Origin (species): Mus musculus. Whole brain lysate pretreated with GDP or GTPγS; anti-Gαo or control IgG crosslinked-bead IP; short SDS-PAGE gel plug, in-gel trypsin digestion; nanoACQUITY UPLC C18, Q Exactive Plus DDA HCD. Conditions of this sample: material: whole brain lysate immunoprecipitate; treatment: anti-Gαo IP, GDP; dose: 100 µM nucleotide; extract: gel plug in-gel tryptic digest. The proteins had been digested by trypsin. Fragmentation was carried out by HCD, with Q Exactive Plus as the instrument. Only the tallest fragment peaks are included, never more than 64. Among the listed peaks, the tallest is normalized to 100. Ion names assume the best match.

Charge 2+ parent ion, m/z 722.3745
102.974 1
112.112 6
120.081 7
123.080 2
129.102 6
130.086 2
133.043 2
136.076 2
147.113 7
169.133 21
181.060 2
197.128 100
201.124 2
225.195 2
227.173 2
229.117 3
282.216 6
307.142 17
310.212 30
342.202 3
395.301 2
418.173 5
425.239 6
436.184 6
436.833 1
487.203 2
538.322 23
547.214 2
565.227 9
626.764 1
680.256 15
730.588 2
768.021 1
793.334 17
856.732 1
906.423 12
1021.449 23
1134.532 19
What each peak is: a1 at 112.112, y1-H2O at 129.102, y1-NH3 at 130.086, imm. C(cam) at 133.043, y1 at 147.113, a2 at 169.133, b2 at 197.128, int LD-CO at 201.124, int IL at 227.173, int LD at 229.117, a3 at 282.216, y2 at 307.142, b3 at 310.212, int ILD at 342.202, y3-H2O at 418.173, y3 at 436.184, int LDEE at 487.203, b5 at 538.322, y4-H2O at 547.214, y4 at 565.227, y5 at 680.256, y6 at 793.334, y7 at 906.423, y8 at 1021.449, y9 at 1134.532
Match: [+26.0157]-LGILDLLDEEC[+57.0215]K
Match confidence: probable
Modified residues: an acetaldehyde adduct on the N-terminus and carbamidomethylation on C11
Monoisotopic mass: 1442.7327 Da
Precursor error: +1.2 ppm
Intensity explained: 92%
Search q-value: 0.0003
Order not shown by the fragments: L1-G2